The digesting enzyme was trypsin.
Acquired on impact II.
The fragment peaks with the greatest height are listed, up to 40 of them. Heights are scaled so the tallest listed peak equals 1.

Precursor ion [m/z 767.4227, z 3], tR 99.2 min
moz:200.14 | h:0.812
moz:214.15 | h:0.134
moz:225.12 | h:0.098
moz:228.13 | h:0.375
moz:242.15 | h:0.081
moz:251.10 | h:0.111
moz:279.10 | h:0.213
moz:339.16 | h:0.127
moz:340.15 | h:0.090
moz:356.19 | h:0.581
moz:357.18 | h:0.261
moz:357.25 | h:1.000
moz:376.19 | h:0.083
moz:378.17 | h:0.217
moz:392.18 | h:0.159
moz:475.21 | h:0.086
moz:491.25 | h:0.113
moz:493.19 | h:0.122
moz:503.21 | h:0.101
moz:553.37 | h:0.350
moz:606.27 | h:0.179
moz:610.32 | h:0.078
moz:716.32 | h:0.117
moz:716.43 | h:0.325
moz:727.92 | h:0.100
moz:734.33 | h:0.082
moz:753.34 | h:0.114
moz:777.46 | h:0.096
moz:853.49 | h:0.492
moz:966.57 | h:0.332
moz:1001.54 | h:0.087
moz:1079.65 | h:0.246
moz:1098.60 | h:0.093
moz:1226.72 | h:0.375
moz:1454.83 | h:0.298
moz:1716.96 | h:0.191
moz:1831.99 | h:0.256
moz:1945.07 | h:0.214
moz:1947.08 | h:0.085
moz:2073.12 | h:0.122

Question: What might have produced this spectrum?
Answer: NLQLDYVDLFLIHYPVPIK - high

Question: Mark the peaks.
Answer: 200.14 = a2, 214.15 = int(LQ-CO), 228.13 = b2, 242.15 = int(LQ), 251.10 = int(DY-CO), 279.10 = int(DY), 339.16 = b3-NH3, 356.19 = b3, 357.18 = int(QLD), 357.25 = y3, 376.19 = int(DLF), 378.17 = int(DYV), 392.18 = int(LDY), 493.19 = int(DYVD), 553.37 = y5, 716.43 = y6, 727.92 = y12^2, 777.46 = y13^2, 853.49 = y7, 966.57 = y8, 1079.65 = y9, 1226.72 = y10, 1454.83 = y12, 1716.96 = y14, 1831.99 = y15, 1945.07 = y16, 2073.12 = y17

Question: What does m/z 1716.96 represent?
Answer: The m/z 1716.96 peak is y14, meaning the last 14 residues (YVDLFLIHYPVPIK), charge 1+.

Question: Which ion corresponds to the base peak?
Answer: What appears at m/z 357.25 is y3, namely the last 3 residues (PIK), charge 1+.